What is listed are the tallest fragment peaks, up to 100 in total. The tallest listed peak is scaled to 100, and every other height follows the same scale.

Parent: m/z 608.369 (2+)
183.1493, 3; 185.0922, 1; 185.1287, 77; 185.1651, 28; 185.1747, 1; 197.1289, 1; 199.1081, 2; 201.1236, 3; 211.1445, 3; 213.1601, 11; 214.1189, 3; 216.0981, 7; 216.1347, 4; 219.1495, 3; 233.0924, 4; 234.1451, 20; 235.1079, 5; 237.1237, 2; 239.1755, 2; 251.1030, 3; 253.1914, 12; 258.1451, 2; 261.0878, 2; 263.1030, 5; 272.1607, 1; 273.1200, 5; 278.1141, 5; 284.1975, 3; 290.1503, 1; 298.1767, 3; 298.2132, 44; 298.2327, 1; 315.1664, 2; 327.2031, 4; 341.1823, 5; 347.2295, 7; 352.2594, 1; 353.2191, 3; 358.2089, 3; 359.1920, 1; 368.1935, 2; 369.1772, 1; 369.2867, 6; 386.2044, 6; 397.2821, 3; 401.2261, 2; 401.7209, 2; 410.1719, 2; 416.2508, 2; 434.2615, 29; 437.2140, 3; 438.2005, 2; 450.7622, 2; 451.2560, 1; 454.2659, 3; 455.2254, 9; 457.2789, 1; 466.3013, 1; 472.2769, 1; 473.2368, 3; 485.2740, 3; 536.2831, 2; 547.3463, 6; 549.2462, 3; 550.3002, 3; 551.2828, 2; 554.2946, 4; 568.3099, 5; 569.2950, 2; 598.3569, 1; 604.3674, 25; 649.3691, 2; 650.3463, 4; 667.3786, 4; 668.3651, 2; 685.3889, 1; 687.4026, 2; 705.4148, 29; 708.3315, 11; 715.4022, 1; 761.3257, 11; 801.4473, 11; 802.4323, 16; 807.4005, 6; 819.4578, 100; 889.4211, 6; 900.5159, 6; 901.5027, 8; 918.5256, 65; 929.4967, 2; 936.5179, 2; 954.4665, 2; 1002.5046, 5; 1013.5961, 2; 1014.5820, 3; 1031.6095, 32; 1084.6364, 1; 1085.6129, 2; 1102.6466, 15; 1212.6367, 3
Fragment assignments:
* 819.4578 = y8
* 185.1287 = b2
* 918.5256 = y9
* 298.2132 = b3
* 1031.6095 = y10
* 434.2615 = y4
* 705.4148 = y7
* 185.1651 = internal-LV-CO
* 604.3674 = y6
* 234.1451 = y2
* 802.4323 = y8-NH3
* 1102.6466 = y11
* 213.1601 = internal-LV
* 801.4473 = y8-H2O
* 901.5027 = y9-NH3
* 347.2295 = y3
* 216.0981 = internal-NT
* 386.2044 = internal-NTGI
* 900.5159 = y9-H2O
* 547.3463 = y5
* 369.2867 = a4
* 273.1200 = internal-NTG
* 327.2031 = internal-LVN
* 216.1347 = y2-H2O
* 214.1189 = internal-VN
* 397.2821 = b4
* 1014.5820 = y10-NH3
* 284.1975 = internal-ALV
* 201.1236 = internal-IS
* 401.2261 = y8-H2O++
* 687.4026 = y7-H2O
* 315.1664 = internal-VNT
* 1013.5961 = y10-H2O
* 401.7209 = y8-NH3++
* 416.2508 = y4-H2O
* 258.1451 = internal-GIS
* 450.7622 = y9-H2O++
* 1085.6129 = y11-NH3
* 359.1920 = internal-TGIS
* 272.1607 = internal-TGI
* 1084.6364 = y11-H2O
* 451.2560 = y9-NH3++
Best hit: LALVNTGISISK
ID confidence: confident, 99%
Modified residues: none
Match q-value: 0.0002
From protein: Uncharacterized protein (CT0984, Q8KDR1)
Position in protein: 195-206
Protein's organism: Chlorobaculum tepidum
Measured neutral mass: 1214.723 Da
Residues whose order the peaks leave open: S11-K12

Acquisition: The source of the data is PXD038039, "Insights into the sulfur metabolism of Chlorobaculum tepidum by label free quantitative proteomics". The sample under study is from Chlorobaculum tepidum TLS. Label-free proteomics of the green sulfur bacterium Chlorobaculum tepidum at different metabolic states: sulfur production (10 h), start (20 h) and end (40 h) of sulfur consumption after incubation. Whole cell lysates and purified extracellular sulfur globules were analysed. Peptides were produced with trypsin as the protease. How were the ions fragmented? By HCD.